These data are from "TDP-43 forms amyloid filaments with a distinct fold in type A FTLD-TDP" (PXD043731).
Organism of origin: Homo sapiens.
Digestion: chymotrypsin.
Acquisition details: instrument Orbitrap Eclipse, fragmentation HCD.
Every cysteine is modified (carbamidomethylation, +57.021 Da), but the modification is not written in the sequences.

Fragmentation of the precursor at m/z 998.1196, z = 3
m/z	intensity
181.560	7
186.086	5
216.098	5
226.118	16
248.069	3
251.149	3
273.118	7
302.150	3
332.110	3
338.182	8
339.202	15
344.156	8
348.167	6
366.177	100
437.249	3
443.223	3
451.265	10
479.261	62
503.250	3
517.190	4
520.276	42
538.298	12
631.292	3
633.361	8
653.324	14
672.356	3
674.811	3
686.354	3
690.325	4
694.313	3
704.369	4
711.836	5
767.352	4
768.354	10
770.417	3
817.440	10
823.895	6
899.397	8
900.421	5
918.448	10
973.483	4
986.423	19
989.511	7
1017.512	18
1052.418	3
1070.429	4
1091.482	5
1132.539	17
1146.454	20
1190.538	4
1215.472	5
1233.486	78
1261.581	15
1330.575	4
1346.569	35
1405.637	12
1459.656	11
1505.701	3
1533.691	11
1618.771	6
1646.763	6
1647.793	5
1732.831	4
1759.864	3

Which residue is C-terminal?
It is tyrosine (Y).

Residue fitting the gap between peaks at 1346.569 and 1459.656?
The gap equals 113.087 and corresponds to leucine or isoleucine (L/I), which has a residue mass of 113.084.

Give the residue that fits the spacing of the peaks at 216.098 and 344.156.
Gap of 128.058 observed, consistent with residue mass 128.059 for glutamine (Q).

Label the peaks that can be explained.
- 338.182: y2
- 437.249: y3
- 538.298: y4
- 653.324: y5
- 768.354: y6
- 899.397: y7
- 986.423: y8
- 1146.454: y9
- 1233.486: y10
- 1346.569: y11
- 1459.656: y12
- 216.098: b2
- 344.156: b3
- 443.223: b4
- 686.354: b6
- 918.448: b8
- 1017.512: b9
- 1132.539: b10
- 1261.581: b11
- 631.292: b11 2+
- 674.811: b12 2+
- 1405.637: b13
- 1533.691: b14
- 767.352: b14 2+
- 823.895: b15 2+
- 1759.864: b16
- 1215.472: y10-H2O
- 694.313: b13-H2O 2+
- 1505.701: a14
- 186.086: GQ internal
- 248.069: SC internal
- 273.118: SGQ internal
- 332.110: DES internal

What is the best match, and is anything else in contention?
TNQVSRMTVDESGQLISCSMDDTVRY
Posterior probability: 99%
Competing matches: none

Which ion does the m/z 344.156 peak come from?
m/z 344.156: b3, the first 3 residues (TNQ), charge 1+.

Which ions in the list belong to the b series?
b2, b3, b4, b6, b8, b9, b10, b11, b12, b13, b14, b15 and b16.

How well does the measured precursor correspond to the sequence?
We calculate m/z 998.1197, so the error is -0.1 ppm.

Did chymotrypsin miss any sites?
n = 1; after L15.